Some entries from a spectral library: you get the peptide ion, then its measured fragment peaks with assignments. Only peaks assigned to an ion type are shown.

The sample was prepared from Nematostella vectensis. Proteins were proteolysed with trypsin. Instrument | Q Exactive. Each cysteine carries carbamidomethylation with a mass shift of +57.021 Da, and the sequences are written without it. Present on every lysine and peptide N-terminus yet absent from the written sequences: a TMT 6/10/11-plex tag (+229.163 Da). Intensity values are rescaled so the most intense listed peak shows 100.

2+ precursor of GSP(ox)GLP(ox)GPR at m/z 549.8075
112.0866,13 = imm. R-17
143.0806,3 = int P(ox)G-28
155.0806,2 = int GP
157.1074,4 = y1-18
171.0754,11 = int P(ox)G
175.1180,19 = y1
230.1690,32 = tag ion
255.1437,41 = y2-17
259.1949,5 = a1
272.1701,7 = y2
284.1582,3 = int P(ox)GL
287.1898,16 = b1
312.1647,10 = y3-17
329.1909,4 = y3
346.2267,16 = a2
363.1985,2 = y7^2
374.2216,28 = b2
425.2121,100 = y4-17
442.2383,24 = y4
516.2947,4 = a4
538.2969,2 = y5-17
540.8008,11 = precursor-18^2
544.2902,50 = b4
555.3228,2 = y5
612.3429,3 = y6
629.3781,80 = a5
657.3732,90 = b5
708.3627,4 = y7-17
725.3898,33 = y7
770.4214,3 = b6
799.4471,4 = a7
812.4211,12 = y8
827.4410,25 = b7
Assignment confidence: 90%

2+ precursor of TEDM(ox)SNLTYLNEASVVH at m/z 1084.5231
110.0713,38 = imm. H
136.0753,21 = imm. Y
156.0763,100 = y1
187.1071,2 = int SV
226.0816,3 = int NE-18
228.1336,3 = int NL
230.1696,13 = tag ion
237.1340,7 = y2-18
244.0918,10 = int NE
255.1443,31 = y2
303.2220,2 = a1
315.1287,4 = int NEA
331.2164,3 = b1
354.2126,3 = y3
357.1759,3 = int LNE
391.1963,2 = int YLN
441.2440,5 = y4
460.2594,4 = b2
462.2001,2 = int M(ox)SNL
512.2831,2 = y5
547.2915,5 = a3
575.2853,16 = b3
722.3198,3 = b4
755.3643,2 = y7
859.3961,7 = b6-64
905.3854,3 = b6-18
923.3954,5 = b6
972.4838,8 = b7-64
1008.4808,2 = a7
1036.4791,12 = b7
1073.5266,9 = b8-64
1119.5159,16 = b8-18
1137.5259,10 = b8
1236.5959,4 = b9-64
1282.5778,7 = b9-18
1300.5928,5 = b9
1349.6763,3 = b10-64
1413.6685,2 = b10
1592.7572,4 = b12-64
Assignment confidence: 99%

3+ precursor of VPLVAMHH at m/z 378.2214
104.0529,2 = imm. M
110.0711,52 = imm. H
138.0656,2 = y1-18
143.1171,2 = int VA-28
156.0762,45 = y1
171.1121,1 = int VA
185.1640,5 = int LV-28
211.1429,1 = int PL
213.1591,1 = int LV
230.1694,19 = tag ion
241.1107,3 = int MH-28
248.1094,2 = y4^2
269.1053,9 = int MH
275.1239,28 = y2-18
293.1349,10 = y2
301.2424,15 = a1
329.2372,100 = b1
340.1426,16 = int AMH
424.1745,6 = y3
426.2896,12 = b2
439.2097,3 = int VAMH
495.2116,12 = y4
511.3783,15 = a3
539.3732,43 = b3
594.2794,5 = y5
638.4408,4 = b4
Assignment confidence: 99%